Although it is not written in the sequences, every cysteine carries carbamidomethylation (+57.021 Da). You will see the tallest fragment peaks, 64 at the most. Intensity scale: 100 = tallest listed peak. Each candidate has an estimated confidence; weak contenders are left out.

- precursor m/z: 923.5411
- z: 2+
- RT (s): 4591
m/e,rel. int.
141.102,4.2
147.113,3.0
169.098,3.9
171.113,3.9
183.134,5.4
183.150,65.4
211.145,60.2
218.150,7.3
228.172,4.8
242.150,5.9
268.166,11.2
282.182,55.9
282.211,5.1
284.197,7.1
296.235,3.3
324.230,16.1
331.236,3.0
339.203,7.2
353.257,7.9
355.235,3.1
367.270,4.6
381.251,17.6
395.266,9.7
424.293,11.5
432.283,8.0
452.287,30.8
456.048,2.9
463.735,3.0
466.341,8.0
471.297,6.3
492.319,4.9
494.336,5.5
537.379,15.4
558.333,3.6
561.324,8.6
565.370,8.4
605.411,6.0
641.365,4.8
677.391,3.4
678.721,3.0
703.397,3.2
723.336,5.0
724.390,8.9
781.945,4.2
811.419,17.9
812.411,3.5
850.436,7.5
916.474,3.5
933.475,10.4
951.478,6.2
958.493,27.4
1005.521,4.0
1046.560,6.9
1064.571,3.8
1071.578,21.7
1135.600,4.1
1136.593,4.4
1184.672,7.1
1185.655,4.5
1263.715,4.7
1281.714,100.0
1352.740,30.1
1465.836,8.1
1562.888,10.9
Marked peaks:
141.102	internal AP-CO
147.113	y1
169.098	internal AP
171.113	b2
183.150	internal LP-CO
211.145	internal LP
218.150	y2
268.166	internal GLP
282.182	internal PIA
284.197	b3
324.230	internal LPI
331.236	y3
353.257	a4
381.251	b4
395.266	internal LPIA
432.283	y4
466.341	a5
471.297	internal PIIF
492.319	internal PIAPI
494.336	b5
537.379	a6
558.333	internal PIIFS
561.324	y5
565.370	b6
641.365	y11²⁺
724.390	y6
781.945	y14²⁺
811.419	y7
958.493	y8
1071.578	y9
1184.672	y10
1263.715	y11-H2O
1281.714	y11
1352.740	y12
1465.836	y13
1562.888	y14
Possible peptides:
  LGLPIAPIIFSYETIAK (high, 99%)
Elemental formula: C90H144N18O23; Mass error: +1.3 ppm; Intensity explained: 78%; Backbone bonds with an ion: 15 of 16; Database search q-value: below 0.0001; Residues the ladder does not order: L1-G2

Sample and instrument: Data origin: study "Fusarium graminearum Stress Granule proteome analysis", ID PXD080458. The sample under study is from Fusarium graminearum. Conditions of this sample: extract: stress granule-enriched fraction. The digesting enzyme was trypsin. Instrument of acquisition: Q Exactive.